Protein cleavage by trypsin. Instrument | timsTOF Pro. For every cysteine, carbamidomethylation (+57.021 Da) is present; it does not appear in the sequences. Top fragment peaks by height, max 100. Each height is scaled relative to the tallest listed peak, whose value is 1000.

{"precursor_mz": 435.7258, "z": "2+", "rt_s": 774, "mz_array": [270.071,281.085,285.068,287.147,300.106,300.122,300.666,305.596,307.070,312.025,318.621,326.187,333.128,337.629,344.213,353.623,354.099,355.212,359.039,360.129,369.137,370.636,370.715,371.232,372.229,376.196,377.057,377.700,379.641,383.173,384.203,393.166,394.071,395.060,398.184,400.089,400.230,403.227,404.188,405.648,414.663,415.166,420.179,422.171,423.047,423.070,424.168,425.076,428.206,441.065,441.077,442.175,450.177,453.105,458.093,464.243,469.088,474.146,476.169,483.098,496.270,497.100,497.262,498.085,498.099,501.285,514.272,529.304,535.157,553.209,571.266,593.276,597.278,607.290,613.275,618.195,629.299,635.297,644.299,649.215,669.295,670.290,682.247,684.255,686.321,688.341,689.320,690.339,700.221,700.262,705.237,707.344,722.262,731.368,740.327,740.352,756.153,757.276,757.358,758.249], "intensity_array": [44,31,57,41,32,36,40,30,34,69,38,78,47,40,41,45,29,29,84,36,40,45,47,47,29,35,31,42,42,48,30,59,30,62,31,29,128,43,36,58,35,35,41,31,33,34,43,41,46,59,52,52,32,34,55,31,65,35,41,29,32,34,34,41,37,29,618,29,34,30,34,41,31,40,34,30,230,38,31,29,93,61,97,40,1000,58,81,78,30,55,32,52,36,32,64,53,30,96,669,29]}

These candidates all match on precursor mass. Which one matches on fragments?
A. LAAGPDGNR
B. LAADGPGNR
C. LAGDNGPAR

Answer: C

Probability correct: 0.99
Peak labels: y4 400.23, y5 514.27, y6 629.30, y7 686.32, y8 757.36, y7-NH3 669.30, y8-NH3 740.33